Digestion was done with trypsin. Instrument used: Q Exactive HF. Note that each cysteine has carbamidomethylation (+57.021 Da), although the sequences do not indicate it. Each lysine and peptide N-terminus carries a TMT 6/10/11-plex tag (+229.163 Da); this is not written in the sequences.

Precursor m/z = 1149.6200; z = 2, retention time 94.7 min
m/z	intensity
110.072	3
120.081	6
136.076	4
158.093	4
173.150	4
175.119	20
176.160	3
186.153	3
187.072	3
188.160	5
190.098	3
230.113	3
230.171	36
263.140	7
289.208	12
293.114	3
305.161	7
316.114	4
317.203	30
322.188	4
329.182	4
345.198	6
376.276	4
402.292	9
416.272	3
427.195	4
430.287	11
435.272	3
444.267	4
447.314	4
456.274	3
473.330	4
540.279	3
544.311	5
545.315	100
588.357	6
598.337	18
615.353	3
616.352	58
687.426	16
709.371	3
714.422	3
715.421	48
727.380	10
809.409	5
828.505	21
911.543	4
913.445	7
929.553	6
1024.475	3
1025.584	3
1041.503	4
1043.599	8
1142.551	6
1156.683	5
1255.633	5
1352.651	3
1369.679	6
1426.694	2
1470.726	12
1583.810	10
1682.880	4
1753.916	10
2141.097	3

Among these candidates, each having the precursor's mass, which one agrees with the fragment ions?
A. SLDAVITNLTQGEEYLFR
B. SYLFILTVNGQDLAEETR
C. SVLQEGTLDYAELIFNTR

SLDAVITNLTQGEEYLFR, listed as A. Per candidate, the matched b and y ions number 23 for A, 2 for B and 3 for C.

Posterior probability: 99%
Assigned peaks: 175.119 is y1+; 322.188 is y2+; 435.272 is y3+; 598.337 is y4+; 727.380 is y5+; 913.445 is y7+; 1041.503 is y8+; 1142.551 is y9+; 1255.633 is y10+; 1369.679 is y11+; 1470.726 is y12+; 1583.810 is y13+; 1682.880 is y14+; 1753.916 is y15+; 317.203 is b1+; 430.287 is b2+; 545.315 is b3+; 616.352 is b4+; 715.421 is b5+; 828.505 is b6+; 929.553 is b7+; 1043.599 is b8+; 1156.683 is b9+; 158.093 is y1-NH3+; 305.161 is y2-NH3+; 709.371 is y5-H2O+; 1024.475 is y8-NH3+; 1352.651 is y11-NH3+; 911.543 is b7-H2O+; 1025.584 is b8-H2O+; 289.208 is a1+; 402.292 is a2+; 588.357 is a4+; 687.426 is a5+; 187.072 is internal-DA; 230.113 is internal-TQ; 293.114 is internal-EY; 316.114 is internal-GEE; 329.182 is internal-ITN; 120.081 is immonium F; 136.076 is immonium Y; 230.171 is tag ion